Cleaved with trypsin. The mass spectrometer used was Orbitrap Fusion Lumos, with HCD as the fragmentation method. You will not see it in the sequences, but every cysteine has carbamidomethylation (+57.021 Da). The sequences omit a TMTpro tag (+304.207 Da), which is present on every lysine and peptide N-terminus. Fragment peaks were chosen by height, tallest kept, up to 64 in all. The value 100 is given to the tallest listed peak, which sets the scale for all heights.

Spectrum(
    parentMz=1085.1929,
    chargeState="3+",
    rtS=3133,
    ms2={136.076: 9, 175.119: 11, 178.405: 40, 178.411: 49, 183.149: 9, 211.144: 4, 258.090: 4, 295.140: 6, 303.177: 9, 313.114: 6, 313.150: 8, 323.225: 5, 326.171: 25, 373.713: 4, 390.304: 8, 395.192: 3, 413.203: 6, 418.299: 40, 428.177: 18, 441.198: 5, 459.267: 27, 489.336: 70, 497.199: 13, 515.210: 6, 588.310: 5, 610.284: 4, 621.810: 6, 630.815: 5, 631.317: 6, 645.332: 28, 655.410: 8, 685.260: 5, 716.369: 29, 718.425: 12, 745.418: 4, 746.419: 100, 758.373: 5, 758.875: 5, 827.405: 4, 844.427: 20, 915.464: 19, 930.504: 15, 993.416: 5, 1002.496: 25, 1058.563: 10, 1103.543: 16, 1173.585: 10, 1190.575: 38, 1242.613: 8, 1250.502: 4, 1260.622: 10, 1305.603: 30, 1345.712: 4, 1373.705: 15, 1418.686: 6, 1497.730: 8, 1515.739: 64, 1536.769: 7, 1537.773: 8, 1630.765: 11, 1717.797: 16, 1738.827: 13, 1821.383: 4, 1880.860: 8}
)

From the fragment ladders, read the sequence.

At charge 3+, a precursor m/z of 1085.1929 gives a neutral mass of 3252.557 Da.

The y ladder begins at 19.018 (water plus a proton) and is read from the C-terminus:
y1 175.119: +156.101 = R
y2 303.177: +128.058 = Q
y 459.267: +156.090 = possibly R, or G + V
y 588.310: +129.043 = E
y 645.332: +57.022 = G
y 716.369: +71.037 = A
y 844.427: +128.058 = Q
y 915.464: +71.037 = A
y 1002.496: +87.032 = S
y 1103.543: +101.047 = T
y 1190.575: +87.032 = S
y 1305.603: +115.028 = D
y 1418.686: +113.083 = L/I
y 1515.739: +97.053 = P
y 1630.765: +115.026 = D
y 1717.797: +87.032 = S
y 1880.860: +163.063 = Y
Whole peptide (MH+) minus the last y ion: 1372.70 = an unresolved gap

Beginning at a proton (1.007), read the b ions from the N-terminus:
b1 418.299: +417.292 = L/I with the terminal +304.21
b2 489.336: +71.037 = A
b4 746.419: +257.083 = possibly C(+57.02) + P, or E + Q
b6 930.504: +184.085 = possibly P + S
b7 1058.563: +128.059 = Q
b8 1173.585: +115.022 = D
b9 1260.622: +87.037 = S
b10 1373.705: +113.083 = L/I
b11 1536.769: +163.064 = Y
b13 1738.827: +202.058 = possibly A + M, or D + S

Sequence with mass gaps: LA<gap 257.083><gap 184.085>QDSLYSDPLDSTSAQAGE<gap 156.090>QR. L = Leu or Ile.

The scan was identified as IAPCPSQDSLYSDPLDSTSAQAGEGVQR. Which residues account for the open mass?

- PC[Carbamidomethyl]: calculated 257.083, observed 257.083
- PS: calculated 184.085, observed 184.085
- GV: calculated 156.090, observed 156.090
Total: 3252.553 Da calculated, 3252.557 Da from the precursor.

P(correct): 0.99
Fragment matches: imm Y at 136.08 | y1 at 175.12 | int PL-CO at 183.15 | int PL at 211.14 | int PC at 258.09 | int PSQ-H2O at 295.14 | y2 at 303.18 | int PSQ at 313.15 | int DPL at 326.17 | a1 at 390.30 | int SDPL at 413.20 | b1 at 418.30 | int PSQD at 428.18 | int DPLD at 441.20 | y4 at 459.27 | b2 at 489.34 | int PSQDS at 515.21 | y5 at 588.31 | y6 at 645.33 | int PCPSQD at 685.26 | y7 at 716.37 | a4 at 718.43 | b4 at 746.42 | y15^2+ at 758.37 | y15^2+ isotope at 758.88 | y8-NH3 at 827.41 | y8 at 844.43 | y9 at 915.46 | b6 at 930.50 | y10 at 1002.50 | b7 at 1058.56 | y11 at 1103.54 | b8 at 1173.59 | y12 at 1190.58 | b9-H2O at 1242.61 | b9 at 1260.62 | y13 at 1305.60 | a10 at 1345.71 | b10 at 1373.71 | y14 at 1418.69 | y15-H2O at 1497.73 | y15 at 1515.74 | b11 at 1536.77 | b11 isotope at 1537.77 | y16 at 1630.77 | y17 at 1717.80 | b13 at 1738.83 | y18 at 1880.86